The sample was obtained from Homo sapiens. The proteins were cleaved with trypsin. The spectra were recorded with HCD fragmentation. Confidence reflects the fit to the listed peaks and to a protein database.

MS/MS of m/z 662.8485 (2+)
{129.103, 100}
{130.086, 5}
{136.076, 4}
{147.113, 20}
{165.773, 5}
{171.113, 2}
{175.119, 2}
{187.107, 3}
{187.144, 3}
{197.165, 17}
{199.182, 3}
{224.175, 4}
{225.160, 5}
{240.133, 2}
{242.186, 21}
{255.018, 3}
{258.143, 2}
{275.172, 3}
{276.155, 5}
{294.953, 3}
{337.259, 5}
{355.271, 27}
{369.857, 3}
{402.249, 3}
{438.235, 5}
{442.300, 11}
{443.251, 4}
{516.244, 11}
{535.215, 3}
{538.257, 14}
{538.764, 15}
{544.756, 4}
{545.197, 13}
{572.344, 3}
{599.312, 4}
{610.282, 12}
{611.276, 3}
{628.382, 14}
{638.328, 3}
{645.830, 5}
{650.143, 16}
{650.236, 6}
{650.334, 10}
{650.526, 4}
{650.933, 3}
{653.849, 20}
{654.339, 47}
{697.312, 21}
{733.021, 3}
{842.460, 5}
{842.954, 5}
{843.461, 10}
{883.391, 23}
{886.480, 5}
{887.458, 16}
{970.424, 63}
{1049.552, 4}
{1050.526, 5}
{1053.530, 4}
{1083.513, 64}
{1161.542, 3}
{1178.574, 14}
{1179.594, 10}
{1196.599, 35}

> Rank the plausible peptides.
KLISWSGN[+0.9840]YQK
Confidence in the match: 95%

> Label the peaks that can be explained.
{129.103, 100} [y1-H2O]
{130.086, 5} [y1-NH3]
{136.076, 4} [imm(Y)]
{147.113, 20} [y1]
{165.773, 5} [none]
{171.113, 2} [none]
{175.119, 2} [none]
{187.107, 3} [none]
{187.144, 3} [none]
{197.165, 17} [none]
{199.182, 3} [none]
{224.175, 4} [b2-H2O]
{225.160, 5} [b2-NH3]
{240.133, 2} [none]
{242.186, 21} [b2]
{255.018, 3} [none]
{258.143, 2} [y2-NH3]
{275.172, 3} [y2]
{276.155, 5} [none]
{294.953, 3} [none]
{337.259, 5} [b3-H2O]
{355.271, 27} [b3]
{369.857, 3} [none]
{402.249, 3} [none]
{438.235, 5} [y3]
{442.300, 11} [b4]
{443.251, 4} [none]
{516.244, 11} [none]
{535.215, 3} [none]
{538.257, 14} [none]
{538.764, 15} [none]
{544.756, 4} [none]
{545.197, 13} [none]
{572.344, 3} [none]
{599.312, 4} [none]
{610.282, 12} [y5]
{611.276, 3} [none]
{628.382, 14} [b5]
{638.328, 3} [none]
{645.830, 5} [none]
{650.143, 16} [none]
{650.236, 6} [none]
{650.334, 10} [none]
{650.526, 4} [none]
{650.933, 3} [none]
{653.849, 20} [p-H2O^2]
{654.339, 47} [p-NH3^2]
{697.312, 21} [y6]
{733.021, 3} [none]
{842.460, 5} [none]
{842.954, 5} [none]
{843.461, 10} [none]
{883.391, 23} [y7]
{886.480, 5} [none]
{887.458, 16} [b8]
{970.424, 63} [y8]
{1049.552, 4} [none]
{1050.526, 5} [b9]
{1053.530, 4} [none]
{1083.513, 64} [y9]
{1161.542, 3} [b10-NH3]
{1178.574, 14} [b10]
{1179.594, 10} [none]
{1196.599, 35} [y10]

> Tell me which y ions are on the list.
y1, y2, y3, y5, y6, y7, y8, y9 and y10.